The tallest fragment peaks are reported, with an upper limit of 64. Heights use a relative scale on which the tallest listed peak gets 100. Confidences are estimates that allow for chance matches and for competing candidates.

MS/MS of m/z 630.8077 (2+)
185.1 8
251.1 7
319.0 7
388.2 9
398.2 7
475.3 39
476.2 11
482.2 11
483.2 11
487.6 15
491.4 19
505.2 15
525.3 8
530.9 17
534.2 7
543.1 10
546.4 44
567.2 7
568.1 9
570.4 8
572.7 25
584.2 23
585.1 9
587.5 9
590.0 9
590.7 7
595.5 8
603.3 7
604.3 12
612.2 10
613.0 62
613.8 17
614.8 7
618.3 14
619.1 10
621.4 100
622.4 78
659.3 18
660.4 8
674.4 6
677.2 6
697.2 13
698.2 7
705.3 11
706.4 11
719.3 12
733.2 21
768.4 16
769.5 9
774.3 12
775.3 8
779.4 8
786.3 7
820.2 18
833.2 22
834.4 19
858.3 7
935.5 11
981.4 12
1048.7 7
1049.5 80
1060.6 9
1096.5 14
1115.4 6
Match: EADGNDLASQLK
P(correct): 0.99
Modified residues: none
Formula: C51H85N15O22
Precursor mass error: +1.2 ppm
Share of listed intensity explained: 34%
Bonds covered: 6 of 11
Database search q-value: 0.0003
Species: Ceratopteris richardii
Residues the ladder does not order: E1-A2, D3-N5, Q10-K12
What each peak is:
388.2 → y3
475.3 → y4
476.2 → y4 isotope
530.9 → y10(2+)
546.4 → y5
584.2 → b6-H2O
585.1 → b6-H2O isotope
621.4 → precursor-H2O(2+)
659.3 → y6
660.4 → y6 isotope
697.2 → b7-H2O
768.4 → b8-H2O
769.5 → b8-H2O isotope
774.3 → y7
786.3 → b8
1060.6 → y10
1096.5 → b11-H2O

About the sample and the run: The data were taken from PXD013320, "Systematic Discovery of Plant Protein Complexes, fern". The sample comes from Ceratopteris richardii. Sample conditions: run type: fraction series; material: frond extract; extract: native extract, size exclusion chromatography. Enzymatic digestion was performed using trypsin. Spectra from Orbitrap Fusion. Fragment tolerance: 0.5 m/z.